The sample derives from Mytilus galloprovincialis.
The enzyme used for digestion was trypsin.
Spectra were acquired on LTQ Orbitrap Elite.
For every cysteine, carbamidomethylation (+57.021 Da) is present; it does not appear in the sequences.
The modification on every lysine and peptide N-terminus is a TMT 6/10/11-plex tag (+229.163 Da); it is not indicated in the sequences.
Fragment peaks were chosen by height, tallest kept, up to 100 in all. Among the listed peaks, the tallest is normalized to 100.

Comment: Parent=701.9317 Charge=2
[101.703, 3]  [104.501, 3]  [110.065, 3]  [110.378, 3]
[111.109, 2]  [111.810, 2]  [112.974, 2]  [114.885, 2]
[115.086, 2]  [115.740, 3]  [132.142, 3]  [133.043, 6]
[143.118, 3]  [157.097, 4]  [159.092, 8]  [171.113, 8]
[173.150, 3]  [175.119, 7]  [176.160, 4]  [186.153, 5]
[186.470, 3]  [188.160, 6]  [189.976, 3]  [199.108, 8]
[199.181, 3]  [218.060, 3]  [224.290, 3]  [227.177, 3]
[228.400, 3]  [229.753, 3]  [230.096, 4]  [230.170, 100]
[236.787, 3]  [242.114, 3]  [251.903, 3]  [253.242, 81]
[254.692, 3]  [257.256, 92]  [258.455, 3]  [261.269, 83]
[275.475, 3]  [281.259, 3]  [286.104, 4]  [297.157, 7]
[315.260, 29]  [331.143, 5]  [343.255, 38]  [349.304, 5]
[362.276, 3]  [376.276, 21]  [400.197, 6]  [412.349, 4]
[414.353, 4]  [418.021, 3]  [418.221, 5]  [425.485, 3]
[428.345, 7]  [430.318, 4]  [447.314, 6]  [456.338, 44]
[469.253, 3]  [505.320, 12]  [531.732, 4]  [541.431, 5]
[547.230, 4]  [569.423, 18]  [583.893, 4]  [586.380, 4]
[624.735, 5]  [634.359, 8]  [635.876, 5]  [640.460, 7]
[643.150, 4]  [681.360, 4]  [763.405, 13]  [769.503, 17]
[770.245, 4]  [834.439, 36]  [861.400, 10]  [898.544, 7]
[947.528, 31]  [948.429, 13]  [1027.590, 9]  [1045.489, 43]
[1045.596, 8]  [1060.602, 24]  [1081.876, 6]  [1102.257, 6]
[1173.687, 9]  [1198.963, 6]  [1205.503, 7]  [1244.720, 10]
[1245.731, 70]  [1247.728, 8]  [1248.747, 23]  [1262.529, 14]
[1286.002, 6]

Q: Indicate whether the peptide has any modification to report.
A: Nope.

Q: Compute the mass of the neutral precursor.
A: 1401.849 Da, which is the difference m/z − 1.00728 multiplied by 2.

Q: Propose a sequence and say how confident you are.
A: ILLAEEEK, 99%

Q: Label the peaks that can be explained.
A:
230.170	cleaved tag
315.260	a1
343.255	b1
376.276	y1
428.345	a2
456.338	b2
505.320	y2
541.431	a3
569.423	b3
634.359	y3
640.460	b4
763.405	y4
769.503	b5
834.439	y5
898.544	b6
947.528	y6
1027.590	b7
1060.602	y7

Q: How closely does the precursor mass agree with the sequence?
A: Against the calculated m/z of 701.9315, the error is +0.3 ppm.